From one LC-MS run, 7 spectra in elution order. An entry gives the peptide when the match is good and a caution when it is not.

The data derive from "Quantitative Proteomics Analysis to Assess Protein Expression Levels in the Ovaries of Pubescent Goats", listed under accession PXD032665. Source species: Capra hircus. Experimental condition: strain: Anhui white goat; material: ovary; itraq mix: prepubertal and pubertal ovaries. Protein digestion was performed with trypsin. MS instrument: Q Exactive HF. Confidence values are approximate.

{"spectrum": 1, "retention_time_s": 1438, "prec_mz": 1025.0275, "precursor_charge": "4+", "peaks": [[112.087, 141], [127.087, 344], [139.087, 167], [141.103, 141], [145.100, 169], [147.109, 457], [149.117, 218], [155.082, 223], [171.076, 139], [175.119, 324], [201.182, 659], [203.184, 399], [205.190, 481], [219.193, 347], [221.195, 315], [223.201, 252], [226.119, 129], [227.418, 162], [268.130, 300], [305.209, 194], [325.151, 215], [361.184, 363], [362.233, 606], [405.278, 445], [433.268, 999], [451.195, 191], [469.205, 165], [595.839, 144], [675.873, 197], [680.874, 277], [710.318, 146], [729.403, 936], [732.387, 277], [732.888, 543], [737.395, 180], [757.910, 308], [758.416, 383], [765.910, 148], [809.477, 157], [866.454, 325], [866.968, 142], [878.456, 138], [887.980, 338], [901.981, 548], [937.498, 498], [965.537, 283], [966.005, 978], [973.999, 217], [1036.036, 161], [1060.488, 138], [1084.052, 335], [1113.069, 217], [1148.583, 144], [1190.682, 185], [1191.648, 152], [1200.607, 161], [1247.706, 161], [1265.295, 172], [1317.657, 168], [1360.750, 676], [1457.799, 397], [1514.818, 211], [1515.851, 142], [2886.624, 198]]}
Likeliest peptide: [iTRAQ8plex]-GAP[Oxidation]GEK[iTRAQ8plex]GEGGPP[Oxidation]GAAGPP[Oxidation]GGSGP[Oxidation]AGPP[Oxidation]GP[Oxidation]QGVK[iTRAQ8plex]GER
ID confidence: less likely
Also possible: [iTRAQ8plex]-GAP[Oxidation]GEK[iTRAQ8plex]GEGGPP[Oxidation]GAAGP[Oxidation]P[Oxidation]GGSGPAGPP[Oxidation]GP[Oxidation]QGVK[iTRAQ8plex]GER [less likely]
Identified fragments, taking the likeliest candidate: imm. R-NH3 112.087 | internal GP-CO 127.087 | internal GP 155.082 | internal P[Oxidation]G 171.076 | y1 175.119 | internal AGP 226.119 | internal GPP[Oxidation] 268.130 | cleaved tag 305.209 | internal GGPP[Oxidation] 325.151 | y3 361.184 | b1 362.233 | a2 405.278 | b2 433.268 | internal P[Oxidation]GP[Oxidation]QG 469.205 | y8^2 595.839 | b8^2 675.873 | y10^2 680.874 | y11^2 729.403 | b5 732.387 | b10^2 732.888 | y12^2 757.910 | y12^2 13C 758.416 | b13^2 866.454 | y15^2 878.456 | b14^2 901.981 | b15^2 937.498 | b16^2 966.005 | y20^2 1084.052 | y8 1190.682 | y9 1247.706 | y10 1360.750 | y11 1457.799 | y12 1514.818

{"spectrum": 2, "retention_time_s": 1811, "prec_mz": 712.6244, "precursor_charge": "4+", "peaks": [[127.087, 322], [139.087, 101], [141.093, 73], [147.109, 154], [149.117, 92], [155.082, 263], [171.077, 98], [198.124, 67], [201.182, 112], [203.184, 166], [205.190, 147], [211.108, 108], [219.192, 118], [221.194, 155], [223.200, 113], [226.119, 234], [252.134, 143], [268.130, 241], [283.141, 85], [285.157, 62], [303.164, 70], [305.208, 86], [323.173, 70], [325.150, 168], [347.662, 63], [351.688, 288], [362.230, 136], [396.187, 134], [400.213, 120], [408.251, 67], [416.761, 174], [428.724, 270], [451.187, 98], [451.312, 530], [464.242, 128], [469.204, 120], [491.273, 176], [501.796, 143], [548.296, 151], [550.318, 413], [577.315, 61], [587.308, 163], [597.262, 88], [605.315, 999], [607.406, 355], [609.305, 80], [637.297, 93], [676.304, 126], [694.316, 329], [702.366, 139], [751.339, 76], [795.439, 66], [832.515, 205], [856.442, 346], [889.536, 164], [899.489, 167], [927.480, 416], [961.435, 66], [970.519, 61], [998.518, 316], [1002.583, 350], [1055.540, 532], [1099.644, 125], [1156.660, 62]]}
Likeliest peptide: [iTRAQ8plex]-GEGGPPGAAGPP[Oxidation]GGSGPAGPP[Oxidation]GPQGVK[iTRAQ8plex]
ID confidence: more likely than not
Identified fragments: internal GP-CO 127.087 | internal GP 155.082 | internal P[Oxidation]G 171.077 | internal PQ-CO 198.124 | internal PP[Oxidation] 211.108 | internal PQ 226.119 | internal GPP 252.134 | internal GPP[Oxidation] 268.130 | internal GPQ 283.141 | internal QGV 285.157 | internal PPGA 323.173 | internal GPP[Oxidation]G 325.150 | b1 362.230 | internal P[Oxidation]GPQ 396.187 | y5-NH3^2 408.251 | y5^2 416.761 | y1 451.312 | internal PP[Oxidation]GGSG 469.204 | b2 491.273 | y7^2 501.796 | b3 548.296 | y8^2 550.318 | b4-H2O 587.308 | b4 605.315 | y3 607.406 | b5 702.366 | y5 832.515 | b7 856.442 | y6 889.536 | a8 899.489 | b8 927.480 | a9 970.519 | b9 998.518 | y7 1002.583 | b10 1055.540 | y8 1099.644 | y9 1156.660

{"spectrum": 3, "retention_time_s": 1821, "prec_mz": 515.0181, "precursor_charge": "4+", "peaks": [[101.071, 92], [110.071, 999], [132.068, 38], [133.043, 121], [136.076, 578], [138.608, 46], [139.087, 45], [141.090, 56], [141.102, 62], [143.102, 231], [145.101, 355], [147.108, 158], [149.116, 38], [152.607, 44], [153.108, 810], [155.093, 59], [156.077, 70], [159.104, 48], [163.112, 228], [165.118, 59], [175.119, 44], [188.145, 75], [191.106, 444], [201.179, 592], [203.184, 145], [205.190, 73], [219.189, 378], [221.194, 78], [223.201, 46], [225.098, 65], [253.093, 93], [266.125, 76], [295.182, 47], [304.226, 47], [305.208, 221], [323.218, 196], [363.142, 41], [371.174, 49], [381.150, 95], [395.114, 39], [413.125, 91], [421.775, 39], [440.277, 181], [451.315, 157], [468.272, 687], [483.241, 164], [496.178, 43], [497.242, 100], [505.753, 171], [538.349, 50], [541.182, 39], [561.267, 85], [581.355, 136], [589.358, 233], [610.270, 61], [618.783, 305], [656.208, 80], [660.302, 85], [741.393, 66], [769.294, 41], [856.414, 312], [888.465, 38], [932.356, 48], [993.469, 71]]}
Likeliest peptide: [iTRAQ8plex]-YIC[Carbamidomethyl]DHQDTLS[Dehydrated]SK[iTRAQ8plex]
ID confidence: about even
Also possible: [iTRAQ8plex]-YIC[Carbamidomethyl]DHQDT[Dehydrated]LSSK[iTRAQ8plex] [less likely]
Identified fragments, taking the likeliest candidate: imm. Q 101.071 | imm. H 110.071 | imm. C(cam) 133.043 | imm. Y 136.076 | internal DH-CO 225.098 | internal DH 253.093 | internal HQ 266.125 | y3-H2O^2 295.182 | internal DHQ 381.150 | internal C[Carbamidomethyl]DH 413.125 | a1 440.277 | y1 451.315 | b1 468.272 | internal DHQD 496.178 | b5^2 497.242 | y2 538.349 | internal C[Carbamidomethyl]DHQ 541.182 | b6^2 561.267 | b2 581.355 | y3-H2O 589.358 | b7-NH3^2 610.270 | b7^2 618.783 | b8-H2O^2 660.302 | b3 741.393 | b4 856.414 | b5 993.469

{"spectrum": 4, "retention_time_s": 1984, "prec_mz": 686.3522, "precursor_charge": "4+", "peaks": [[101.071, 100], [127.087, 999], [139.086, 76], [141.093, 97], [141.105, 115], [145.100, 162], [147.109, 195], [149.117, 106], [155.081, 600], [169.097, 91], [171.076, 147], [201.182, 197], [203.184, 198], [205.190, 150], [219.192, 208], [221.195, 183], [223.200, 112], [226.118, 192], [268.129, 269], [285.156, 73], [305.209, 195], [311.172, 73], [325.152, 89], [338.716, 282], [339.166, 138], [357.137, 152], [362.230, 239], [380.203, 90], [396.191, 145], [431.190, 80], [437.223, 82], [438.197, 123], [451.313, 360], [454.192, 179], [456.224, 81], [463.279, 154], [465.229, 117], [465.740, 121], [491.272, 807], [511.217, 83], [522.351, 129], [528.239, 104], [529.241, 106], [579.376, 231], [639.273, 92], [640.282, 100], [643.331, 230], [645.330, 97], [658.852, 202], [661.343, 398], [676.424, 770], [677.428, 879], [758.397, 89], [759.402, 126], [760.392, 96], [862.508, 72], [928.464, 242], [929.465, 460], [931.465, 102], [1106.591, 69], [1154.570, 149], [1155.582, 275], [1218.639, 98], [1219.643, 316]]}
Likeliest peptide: [iTRAQ8plex]-GEP[Oxidation]GPP[Oxidation]GPAGFAGPP[Oxidation]GADGQPGAK[iTRAQ8plex]
ID confidence: less likely
Identified fragments: imm. Q 101.071 | internal GPA 226.118 | internal P[Oxidation]GP 268.129 | cleaved tag 305.209 | y4^2 338.716 | internal P[Oxidation]GPA 339.166 | internal P[Oxidation]GAD 357.137 | b1 362.230 | internal P[Oxidation]GPP[Oxidation]G 438.197 | y1 451.313 | internal PP[Oxidation]GAD 454.192 | a2 463.279 | b2 491.272 | y2 522.351 | y3 579.376 | b4-H2O 643.331 | b4 661.343 | y4 676.424 | b5 758.397 | b7 928.464

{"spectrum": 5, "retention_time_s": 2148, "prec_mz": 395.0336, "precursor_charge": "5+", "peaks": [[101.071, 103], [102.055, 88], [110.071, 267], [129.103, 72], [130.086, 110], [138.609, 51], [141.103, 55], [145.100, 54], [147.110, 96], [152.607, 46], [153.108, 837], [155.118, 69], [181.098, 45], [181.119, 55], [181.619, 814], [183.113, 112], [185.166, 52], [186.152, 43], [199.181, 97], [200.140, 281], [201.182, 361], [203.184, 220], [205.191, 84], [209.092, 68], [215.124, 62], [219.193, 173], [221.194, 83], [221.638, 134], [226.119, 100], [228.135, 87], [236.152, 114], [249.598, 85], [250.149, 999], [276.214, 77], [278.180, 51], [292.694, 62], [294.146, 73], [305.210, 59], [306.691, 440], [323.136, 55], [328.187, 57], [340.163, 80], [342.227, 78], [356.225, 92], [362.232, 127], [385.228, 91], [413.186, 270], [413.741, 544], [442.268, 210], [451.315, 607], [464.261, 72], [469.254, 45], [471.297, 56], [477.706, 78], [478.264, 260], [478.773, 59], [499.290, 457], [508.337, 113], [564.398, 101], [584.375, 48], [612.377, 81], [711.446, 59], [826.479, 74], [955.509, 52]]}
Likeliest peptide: [iTRAQ8plex]-H[Carbamidomethyl]LVDEPQNLIK[iTRAQ8plex]
ID confidence: more likely than not
Identified fragments: imm. Q 101.071 | imm. E 102.055 | imm. H 110.071 | internal NL-CO 200.140 | internal PQ 226.119 | internal NL 228.135 | b1^2 250.149 | cleaved tag 305.210 | b2^2 306.691 | internal LVD 328.187 | b3^2 356.225 | b4^2 413.741 | y1 451.315 | b5-H2O^2 469.254 | a1 471.297 | b5^2 478.264 | b1 499.290 | y2 564.398 | a2 584.375 | b2 612.377 | b3 711.446 | b4 826.479 | b5 955.509

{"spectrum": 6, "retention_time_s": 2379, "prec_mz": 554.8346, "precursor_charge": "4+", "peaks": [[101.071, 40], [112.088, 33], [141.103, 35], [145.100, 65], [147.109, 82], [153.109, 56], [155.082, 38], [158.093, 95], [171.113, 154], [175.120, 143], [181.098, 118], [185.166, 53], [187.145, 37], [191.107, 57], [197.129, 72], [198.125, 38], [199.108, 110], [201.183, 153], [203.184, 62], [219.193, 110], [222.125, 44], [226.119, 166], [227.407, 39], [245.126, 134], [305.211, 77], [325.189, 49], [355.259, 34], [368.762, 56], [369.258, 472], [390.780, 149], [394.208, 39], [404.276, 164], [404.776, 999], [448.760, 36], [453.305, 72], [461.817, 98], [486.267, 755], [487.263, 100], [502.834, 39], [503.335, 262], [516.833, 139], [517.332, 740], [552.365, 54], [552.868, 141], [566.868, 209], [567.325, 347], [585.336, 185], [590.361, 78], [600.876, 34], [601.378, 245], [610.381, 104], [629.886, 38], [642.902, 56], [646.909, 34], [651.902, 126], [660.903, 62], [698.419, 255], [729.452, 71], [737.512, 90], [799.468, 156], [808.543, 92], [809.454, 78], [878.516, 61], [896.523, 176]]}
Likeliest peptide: [iTRAQ8plex]-K[iTRAQ8plex]APQVSTPTLVE[Dehydrated]ISR
ID confidence: about even
Also possible: [iTRAQ8plex]-K[iTRAQ8plex]APQVSTPTLVEIS[Dehydrated]R [about even]
Identified fragments, taking the likeliest candidate: imm. Q 101.071 | imm. R-NH3 112.088 | y1-NH3 158.093 | internal TP-CO 171.113 | y1 175.120 | internal TP-H2O 181.098 | internal PQ-CO 198.125 | internal TP 199.108 | internal PQ 226.119 | y2-NH3 245.126 | cleaved tag 305.211 | internal PQV 325.189 | b1^2 369.258 | b2^2 404.776 | y8^2 448.760 | b3^2 453.305 | y4 486.267 | b4^2 517.332 | b5^2 566.868 | y5-H2O 567.325 | y5 585.336 | b6-H2O^2 601.378 | b6^2 610.381 | b7-H2O^2 651.902 | b7^2 660.903 | y6 698.419 | b1 737.512 | y7 799.468 | b2 808.543 | y8-H2O 878.516 | y8 896.523

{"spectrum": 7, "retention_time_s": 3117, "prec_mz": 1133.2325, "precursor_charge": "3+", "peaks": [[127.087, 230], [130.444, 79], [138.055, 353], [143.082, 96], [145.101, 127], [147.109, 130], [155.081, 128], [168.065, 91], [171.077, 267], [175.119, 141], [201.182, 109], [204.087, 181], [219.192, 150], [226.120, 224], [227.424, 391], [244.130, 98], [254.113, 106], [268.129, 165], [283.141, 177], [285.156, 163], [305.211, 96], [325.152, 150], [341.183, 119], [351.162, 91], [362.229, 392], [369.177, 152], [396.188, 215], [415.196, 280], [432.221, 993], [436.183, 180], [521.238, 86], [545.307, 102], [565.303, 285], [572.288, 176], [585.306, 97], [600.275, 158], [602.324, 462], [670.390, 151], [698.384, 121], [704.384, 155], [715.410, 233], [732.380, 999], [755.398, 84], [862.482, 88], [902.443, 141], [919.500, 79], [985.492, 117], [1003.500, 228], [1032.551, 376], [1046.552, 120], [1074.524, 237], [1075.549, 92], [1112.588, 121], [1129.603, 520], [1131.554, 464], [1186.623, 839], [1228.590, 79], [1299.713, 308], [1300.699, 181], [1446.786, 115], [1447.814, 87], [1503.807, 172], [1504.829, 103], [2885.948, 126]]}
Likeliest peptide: [iTRAQ8plex]-GPSGEP[Oxidation]GTAGPP[Oxidation]GTP[Oxidation]GPQGFLGPP[Oxidation]GFLGLP[Oxidation]GSR
ID confidence: about even
Identified fragments: internal GP-CO 127.087 | internal P[Oxidation]G-CO 143.082 | internal GP 155.081 | internal P[Oxidation]G 171.077 | y1 175.119 | internal PQ 226.120 | internal GPP[Oxidation] 268.129 | internal GPQ 283.141 | cleaved tag 305.211 | internal GPP[Oxidation]G 325.152 | internal GLP[Oxidation]G 341.183 | b1 362.229 | internal PP[Oxidation]GT 369.177 | internal P[Oxidation]GPQ 396.188 | y4-NH3 415.196 | y4 432.221 | y5 545.307 | y11^2 565.303 | y6-NH3 585.306 | internal P[Oxidation]GPQGF 600.275 | y6 602.324 | y7-NH3 698.384 | a5 704.384 | y7 715.410 | b5 732.380 | y8 862.482 | b7 902.443 | y9 919.500 | b8-H2O 985.492 | b8 1003.500 | y10 1032.551 | b9 1074.524 | y11-NH3 1112.588 | y11 1129.603 | b10 1131.554 | y12 1186.623 | b11 1228.590 | y13 1299.713 | y14 1446.786 | y15 1503.807